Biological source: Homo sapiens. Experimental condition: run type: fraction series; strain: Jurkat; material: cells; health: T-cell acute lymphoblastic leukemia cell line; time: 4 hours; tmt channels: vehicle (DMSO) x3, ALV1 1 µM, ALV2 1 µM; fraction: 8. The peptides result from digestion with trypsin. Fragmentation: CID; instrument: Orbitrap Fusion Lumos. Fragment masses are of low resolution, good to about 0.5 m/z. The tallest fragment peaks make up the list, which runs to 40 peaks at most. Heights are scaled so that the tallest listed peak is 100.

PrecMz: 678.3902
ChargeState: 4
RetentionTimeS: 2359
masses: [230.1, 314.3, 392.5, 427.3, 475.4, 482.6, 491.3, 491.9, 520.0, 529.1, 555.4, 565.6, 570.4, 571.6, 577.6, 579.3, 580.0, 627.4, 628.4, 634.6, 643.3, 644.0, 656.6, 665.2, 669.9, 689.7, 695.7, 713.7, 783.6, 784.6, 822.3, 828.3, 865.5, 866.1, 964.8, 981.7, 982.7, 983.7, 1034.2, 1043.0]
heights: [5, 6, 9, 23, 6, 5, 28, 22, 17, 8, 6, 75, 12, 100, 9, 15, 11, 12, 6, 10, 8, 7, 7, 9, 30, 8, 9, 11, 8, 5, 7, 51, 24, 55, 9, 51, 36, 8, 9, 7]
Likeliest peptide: (tmt)-AQPTPSSSATQSK(tmt)PTPVK(tmt)PN
Certainty: 90%
Monoisotopic mass: 2709.5270 Da | Precursor mass error: +1.7 ppm | Bonds covered: 8 of 19 | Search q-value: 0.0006 | Source protein: WD repeat-containing protein 5 (WDR5, P61964) | Taxon: Homo sapiens | Neutral mass: 2709.532 Da | Specificity: one end was not made by the enzyme | Stretches of unproven order: A1-T4, P5-A9, P14-T15, P16-K18, P19-N20
Ion assignments: 230.1 = y2 | 783.6 = y5 | 392.5 = y5^2 | 981.7 = y7 | 491.3 = y7^2 | 669.9 = y8^2 | 713.7 = y9^2 | 828.3 = y11^2 | 1043.0 = y16^2 | 695.7 = y16^3 | 627.4 = b4 | 314.3 = b4^2 | 529.1 = b9^2 | 579.3 = b10^2 | 643.3 = b11^2 | 865.5 = b13^2 | 964.8 = b15^2 | 628.4 = b4 iso1 | 784.6 = y5 iso1 | 982.7 = y7 iso1